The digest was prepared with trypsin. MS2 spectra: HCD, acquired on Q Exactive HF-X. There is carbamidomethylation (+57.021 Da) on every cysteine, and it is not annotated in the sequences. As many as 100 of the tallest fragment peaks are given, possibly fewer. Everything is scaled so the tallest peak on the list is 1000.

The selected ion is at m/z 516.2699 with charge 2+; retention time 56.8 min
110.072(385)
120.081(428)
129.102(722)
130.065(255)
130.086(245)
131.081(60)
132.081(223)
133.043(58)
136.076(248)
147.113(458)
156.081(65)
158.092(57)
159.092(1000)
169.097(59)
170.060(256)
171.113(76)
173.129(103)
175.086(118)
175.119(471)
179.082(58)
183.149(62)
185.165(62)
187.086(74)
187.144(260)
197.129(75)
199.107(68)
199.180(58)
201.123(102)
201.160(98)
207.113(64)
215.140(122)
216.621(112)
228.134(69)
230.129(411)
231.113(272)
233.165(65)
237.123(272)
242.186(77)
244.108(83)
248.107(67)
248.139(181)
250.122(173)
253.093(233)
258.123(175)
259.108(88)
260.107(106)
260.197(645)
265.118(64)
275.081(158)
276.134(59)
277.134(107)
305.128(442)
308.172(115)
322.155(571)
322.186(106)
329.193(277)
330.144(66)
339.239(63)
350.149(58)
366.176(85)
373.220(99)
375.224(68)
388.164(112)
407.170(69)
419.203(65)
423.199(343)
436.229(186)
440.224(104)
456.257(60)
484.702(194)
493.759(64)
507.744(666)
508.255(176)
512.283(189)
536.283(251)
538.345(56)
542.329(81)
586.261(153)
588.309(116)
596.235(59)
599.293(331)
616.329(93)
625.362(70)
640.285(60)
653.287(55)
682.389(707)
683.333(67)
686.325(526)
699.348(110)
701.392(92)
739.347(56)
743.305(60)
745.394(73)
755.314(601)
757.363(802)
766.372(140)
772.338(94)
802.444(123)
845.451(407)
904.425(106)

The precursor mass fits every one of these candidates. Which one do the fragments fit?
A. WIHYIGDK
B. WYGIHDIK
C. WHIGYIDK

Candidate B. The matched b and y ions number 2 for A, 10 for B and 3 for C.

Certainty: near certain, 99%
Assignments:
- imm(W), 159.092
- y1-H2O, 129.102
- y6, 682.389
- y2, 260.197
- a2, 322.155
- y1, 147.113
- y7, 845.451
- imm(H), 110.072
- int(GIHD), 423.199
- imm(Y), 136.076
- y1-NH3, 130.086
- y4, 512.283
- int(GIH), 308.172
- b6, 772.338
- int(IHD), 366.176
- y2-H2O, 242.186
- y5, 625.362
- b3, 407.170
- y3, 375.224
- b2, 350.149